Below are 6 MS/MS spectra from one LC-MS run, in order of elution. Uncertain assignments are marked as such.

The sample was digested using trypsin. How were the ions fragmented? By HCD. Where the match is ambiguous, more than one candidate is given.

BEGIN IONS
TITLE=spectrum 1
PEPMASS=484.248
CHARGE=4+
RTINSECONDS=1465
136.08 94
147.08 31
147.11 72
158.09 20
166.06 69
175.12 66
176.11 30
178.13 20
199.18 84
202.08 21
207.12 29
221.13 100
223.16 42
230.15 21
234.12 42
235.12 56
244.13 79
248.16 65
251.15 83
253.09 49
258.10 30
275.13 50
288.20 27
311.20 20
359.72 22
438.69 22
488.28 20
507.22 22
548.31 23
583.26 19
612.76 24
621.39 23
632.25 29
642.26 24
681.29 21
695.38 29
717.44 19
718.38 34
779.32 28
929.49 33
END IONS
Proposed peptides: {"IIHHDQNFPHFSNVTK": 0.90}
Formula: C88H128N26O24; Share of listed intensity explained: 27%; Order not shown by the fragments: I1-H4, D5-F8, P9-H10, S12-V14
Fragment ions: 147.11 y1; 199.18 a2; 230.15 y2-H2O; 248.16 y2; 251.15 b4^2+; 548.31 y5; 583.26 internal-PHFSN; 695.38 y6; 929.49 y8

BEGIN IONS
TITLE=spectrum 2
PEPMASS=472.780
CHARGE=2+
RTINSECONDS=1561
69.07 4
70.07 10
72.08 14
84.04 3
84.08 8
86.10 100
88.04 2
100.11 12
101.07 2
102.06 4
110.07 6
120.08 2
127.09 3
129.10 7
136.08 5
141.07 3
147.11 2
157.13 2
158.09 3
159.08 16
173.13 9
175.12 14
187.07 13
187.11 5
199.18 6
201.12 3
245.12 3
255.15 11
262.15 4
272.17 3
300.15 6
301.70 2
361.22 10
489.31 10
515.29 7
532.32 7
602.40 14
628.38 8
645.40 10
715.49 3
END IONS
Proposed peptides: {"DAIIK(+43.01)VSR": 0.90}
Formula: C40H73N13O13; Share of listed intensity explained: 62%; Order not shown by the fragments: D1-A2
Fragment ions: 72.08 immonium V; 86.10 immonium L/I; 88.04 a1; 158.09 y1-NH3; 159.08 a2; 175.12 y1; 187.07 b2; 187.11 internal-VS; 245.12 y2-NH3; 262.15 y2; 300.15 b3; 361.22 y3; 515.29 y4-NH3; 532.32 y4; 628.38 y5-NH3; 645.40 y5

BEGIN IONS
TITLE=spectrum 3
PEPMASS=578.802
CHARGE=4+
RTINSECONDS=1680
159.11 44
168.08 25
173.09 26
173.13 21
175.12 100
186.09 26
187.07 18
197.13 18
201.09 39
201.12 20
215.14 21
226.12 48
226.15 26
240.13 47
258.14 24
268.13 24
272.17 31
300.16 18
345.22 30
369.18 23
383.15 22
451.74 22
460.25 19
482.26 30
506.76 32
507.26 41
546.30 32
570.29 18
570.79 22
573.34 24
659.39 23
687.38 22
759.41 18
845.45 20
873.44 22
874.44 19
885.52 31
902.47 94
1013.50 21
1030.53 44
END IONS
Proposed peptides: {"EKELPQGSVEALQGGEINKER with an M+1 precursor": 0.85}
Formula: C97H163N29O36; Share of listed intensity explained: 60%; Order not shown by the fragments: E1-K2, E3-L12, G15-E16, N18-E20
Fragment ions: 173.09 internal-EA-CO; 175.12 y1; 186.09 internal-QG; 187.07 internal-GE; 201.09 internal-EA; 226.12 internal-PQ; 240.13 b2-H2O; 258.14 b2; 300.16 internal-VEA; 369.18 b3-H2O; 451.74 y8^2+; 482.26 b4-H2O; 506.76 y9-H2O^2+; 507.26 y9-NH3^2+; 546.30 y4; 659.39 y5; 845.45 y7; 902.47 y8; 1013.50 y9-NH3; 1030.53 y9

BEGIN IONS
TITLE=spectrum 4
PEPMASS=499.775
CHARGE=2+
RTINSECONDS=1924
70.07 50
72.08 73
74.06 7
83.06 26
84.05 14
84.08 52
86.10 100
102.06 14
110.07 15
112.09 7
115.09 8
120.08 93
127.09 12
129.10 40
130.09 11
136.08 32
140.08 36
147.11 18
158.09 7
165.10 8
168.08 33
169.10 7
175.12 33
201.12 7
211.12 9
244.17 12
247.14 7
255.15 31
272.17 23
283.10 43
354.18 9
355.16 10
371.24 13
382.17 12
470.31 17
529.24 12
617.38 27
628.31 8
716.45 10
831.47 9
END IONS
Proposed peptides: {"QGD(-18.01)VFVVPR": 0.55}
Fragment ions: 70.07 immonium P; 72.08 immonium V; 84.05 immonium Q-NH3; 112.09 immonium R-NH3; 120.08 immonium F; 158.09 a2; 168.08 b2-H2O; 175.12 y1; 247.14 internal-VF; 255.15 y2-NH3; 272.17 y2; 283.10 b3; 354.18 a4; 371.24 y3; 382.17 b4; 470.31 y4; 529.24 b5; 617.38 y5; 628.31 b6; 716.45 y6

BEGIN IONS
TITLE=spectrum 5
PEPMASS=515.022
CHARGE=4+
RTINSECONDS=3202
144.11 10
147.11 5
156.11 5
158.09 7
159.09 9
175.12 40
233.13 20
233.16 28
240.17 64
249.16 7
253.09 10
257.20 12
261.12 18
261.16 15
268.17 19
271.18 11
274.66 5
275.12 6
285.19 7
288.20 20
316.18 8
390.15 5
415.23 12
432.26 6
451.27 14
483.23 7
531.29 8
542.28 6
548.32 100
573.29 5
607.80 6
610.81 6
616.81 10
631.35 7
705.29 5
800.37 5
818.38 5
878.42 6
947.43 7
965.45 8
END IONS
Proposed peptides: {"(+43.01)-KLFLLDHHDSIM(+15.99)PYLR": 0.35}
Fragment ions: 144.11 a1; 158.09 y1-NH3; 175.12 y1; 233.13 internal-PY-CO; 233.16 internal-LF-CO; 253.09 internal-DH; 257.20 a2; 261.12 internal-PY; 261.16 internal-LF; 268.17 b2-NH3; 271.18 y2-NH3; 274.66 y4^2+; 275.12 internal-HH; 285.19 b2; 288.20 y2; 390.15 internal-DHH; 415.23 b3-NH3; 432.26 b3; 451.27 y3; 531.29 y4-NH3; 548.32 y4; 573.29 b9-NH3^2+; 616.81 b10-NH3^2+; 631.35 y5-CH4SO

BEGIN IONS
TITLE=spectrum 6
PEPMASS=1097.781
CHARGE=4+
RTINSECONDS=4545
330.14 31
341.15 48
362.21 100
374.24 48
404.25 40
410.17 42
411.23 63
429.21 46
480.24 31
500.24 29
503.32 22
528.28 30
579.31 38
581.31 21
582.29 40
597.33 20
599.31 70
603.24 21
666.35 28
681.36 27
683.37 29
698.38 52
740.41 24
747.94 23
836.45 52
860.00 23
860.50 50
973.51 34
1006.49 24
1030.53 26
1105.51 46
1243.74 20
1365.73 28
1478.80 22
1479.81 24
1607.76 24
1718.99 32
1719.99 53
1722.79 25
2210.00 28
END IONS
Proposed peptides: {"AVSQNVVPALESVFFDLNFTPNEFDSFDEVH(+57.02)GLYEGGIK": 0.25, "AVSQNVVPALESVFFDLNFTPNEFDSFDE(+57.02)VHGLYEGGIK": 0.10, "AVSQNVVPALESVFFDLNFTPNEFDSFD(+57.02)EVHGLYEGGIK": 0.05}
The doubt is over which residue is modified.
Fragment ions, assuming the first: 330.14 internal-SQN; 341.15 internal-PNE; 374.24 y4; 410.17 internal-FFD; 411.23 internal-PALE; 429.21 internal-VSQN; 500.24 b5; 581.31 b6-H2O; 582.29 b6-NH3; 597.33 internal-PALESV; 599.31 b6; 603.24 internal-PNEFD; 666.35 y6; 681.36 b7-NH3; 698.38 b7; 836.45 y8; 1030.53 y9; 1105.51 y19^2+; 1607.76 y14; 1722.79 y15; 2210.00 y19